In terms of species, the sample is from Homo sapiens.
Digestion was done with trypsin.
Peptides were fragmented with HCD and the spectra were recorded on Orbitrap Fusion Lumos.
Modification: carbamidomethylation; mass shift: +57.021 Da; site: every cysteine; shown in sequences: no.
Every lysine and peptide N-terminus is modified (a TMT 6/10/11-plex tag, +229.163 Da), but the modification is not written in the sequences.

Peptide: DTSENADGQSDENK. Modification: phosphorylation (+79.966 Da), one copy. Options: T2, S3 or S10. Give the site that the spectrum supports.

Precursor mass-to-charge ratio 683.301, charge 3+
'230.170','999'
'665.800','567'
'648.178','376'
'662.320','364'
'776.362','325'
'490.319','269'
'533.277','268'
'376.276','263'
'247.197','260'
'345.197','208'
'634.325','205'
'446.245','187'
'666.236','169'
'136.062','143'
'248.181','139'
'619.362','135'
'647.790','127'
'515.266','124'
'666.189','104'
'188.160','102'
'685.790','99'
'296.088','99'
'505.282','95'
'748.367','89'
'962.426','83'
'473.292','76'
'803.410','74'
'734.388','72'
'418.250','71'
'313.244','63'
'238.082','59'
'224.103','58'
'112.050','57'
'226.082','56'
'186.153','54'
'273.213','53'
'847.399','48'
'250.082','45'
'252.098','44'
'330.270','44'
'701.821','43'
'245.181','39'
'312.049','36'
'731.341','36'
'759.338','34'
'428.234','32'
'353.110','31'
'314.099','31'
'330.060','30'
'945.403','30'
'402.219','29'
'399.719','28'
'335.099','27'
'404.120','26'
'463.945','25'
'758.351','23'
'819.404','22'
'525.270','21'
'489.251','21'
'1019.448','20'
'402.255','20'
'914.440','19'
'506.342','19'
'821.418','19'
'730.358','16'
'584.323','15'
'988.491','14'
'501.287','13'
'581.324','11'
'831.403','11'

DTSENADGQS[Phospho]DENK, with S10 as the site. ion(s): b3 at 533.277, b4 at 662.320 and b5 at 776.362 | fits: S10 | does not fit: S3. Ion evidence (b3 at 533.277, b4 at 662.320 and b5 at 776.362) fits S10, not T2.

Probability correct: 99%
Annotated peaks: tag ion = 230.170 | b1 = 345.197 | y1 = 376.276 | a2 = 418.250 | b2-18 = 428.234 | b2 = 446.245 | y2-17 = 473.292 | y2 = 490.319 | a3 = 505.282 | b3-18 = 515.266 | b3 = 533.277 | y3 = 619.362 | a4 = 634.325 | b4 = 662.320 | y4 = 734.388 | a5 = 748.367 | b5-18 = 758.351 | b5-17 = 759.338 | b5 = 776.362 | y5-98 = 803.410 | a6 = 819.404 | b6 = 847.399 | b7-17 = 945.403 | b7 = 962.426 | y7-98 = 988.491 | b8 = 1019.448